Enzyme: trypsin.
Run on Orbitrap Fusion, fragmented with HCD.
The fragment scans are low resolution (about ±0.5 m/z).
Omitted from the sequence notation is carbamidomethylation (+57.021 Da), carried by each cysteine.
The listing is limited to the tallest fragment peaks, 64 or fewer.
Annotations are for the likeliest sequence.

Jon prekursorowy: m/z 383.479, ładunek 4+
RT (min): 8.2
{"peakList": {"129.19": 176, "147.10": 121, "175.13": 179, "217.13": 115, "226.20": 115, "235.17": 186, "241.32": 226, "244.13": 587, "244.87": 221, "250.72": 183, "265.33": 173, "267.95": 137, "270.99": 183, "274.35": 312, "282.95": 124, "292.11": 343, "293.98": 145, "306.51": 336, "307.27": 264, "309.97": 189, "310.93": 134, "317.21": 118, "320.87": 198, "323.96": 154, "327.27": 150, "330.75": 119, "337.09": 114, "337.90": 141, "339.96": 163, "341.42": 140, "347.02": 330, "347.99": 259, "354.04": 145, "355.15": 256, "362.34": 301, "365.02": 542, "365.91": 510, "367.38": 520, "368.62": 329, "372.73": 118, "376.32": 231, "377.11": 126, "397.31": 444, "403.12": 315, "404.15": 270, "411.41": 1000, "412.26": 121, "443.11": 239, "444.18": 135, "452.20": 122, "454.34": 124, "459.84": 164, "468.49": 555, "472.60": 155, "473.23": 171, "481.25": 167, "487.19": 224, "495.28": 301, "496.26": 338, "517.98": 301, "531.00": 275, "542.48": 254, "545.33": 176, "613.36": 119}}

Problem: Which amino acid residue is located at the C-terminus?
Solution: K (lysine).

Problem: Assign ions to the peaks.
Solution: 147.10 y1, 244.13 y2, 443.11 y4, 542.48 y5, 613.36 y6, 411.41 b7++, 459.84 b8++, 495.28 b9++

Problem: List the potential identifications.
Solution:
  RRRPSPAPAVAQPK: firm

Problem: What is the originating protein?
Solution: SGNH hydrolase-type esterase domain-containing protein (TK0001_2453, A0A2N9ANZ5), residues 145 to 158 (shared; other genes: 1).

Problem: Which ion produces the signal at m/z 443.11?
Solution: Peak m/z 443.11 -> y4: the last 4 residues (AQPK), charge 1+.

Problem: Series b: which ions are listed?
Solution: b7, b8 and b9.